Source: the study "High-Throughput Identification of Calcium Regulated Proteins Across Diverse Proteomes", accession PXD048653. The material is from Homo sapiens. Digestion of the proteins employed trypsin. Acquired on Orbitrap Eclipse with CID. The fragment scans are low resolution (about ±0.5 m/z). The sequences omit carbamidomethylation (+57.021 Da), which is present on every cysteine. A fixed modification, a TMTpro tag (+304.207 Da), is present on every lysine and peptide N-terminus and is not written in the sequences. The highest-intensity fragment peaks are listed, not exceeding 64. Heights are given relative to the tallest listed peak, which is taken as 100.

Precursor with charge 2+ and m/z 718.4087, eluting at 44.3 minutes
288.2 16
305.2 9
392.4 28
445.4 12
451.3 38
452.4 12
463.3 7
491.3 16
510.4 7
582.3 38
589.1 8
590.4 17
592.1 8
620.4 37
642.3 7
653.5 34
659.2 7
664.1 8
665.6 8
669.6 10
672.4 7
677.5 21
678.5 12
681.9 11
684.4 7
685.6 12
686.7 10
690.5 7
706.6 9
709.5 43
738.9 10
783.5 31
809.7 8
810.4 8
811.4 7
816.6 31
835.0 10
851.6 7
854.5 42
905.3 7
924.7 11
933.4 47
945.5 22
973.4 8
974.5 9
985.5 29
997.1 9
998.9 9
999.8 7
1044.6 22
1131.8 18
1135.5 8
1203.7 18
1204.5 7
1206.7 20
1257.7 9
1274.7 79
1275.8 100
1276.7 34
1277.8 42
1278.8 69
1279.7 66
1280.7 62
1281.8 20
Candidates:
1) SVEYAMK (secure)
Mods: only the fixed ones
Molecular formula: C52[13C]14H108N10[15N]4O18S
Monoisotopic mass: 1434.8038 Da
Mass error: -0.7 ppm
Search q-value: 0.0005
From protein: DNA ligase 3 (LIG3, P49916)
Neutral mass: 1434.803 Da
Peaks accounted for:
392.4,b1
451.3,y1
452.4,y1 iso1
463.3,a2
491.3,b2
582.3,y2
620.4,b3
653.5,y3
709.5,precursor-H2O++
783.5,b4
816.6,y4
854.5,b5
945.5,y5
985.5,b6
1044.6,y6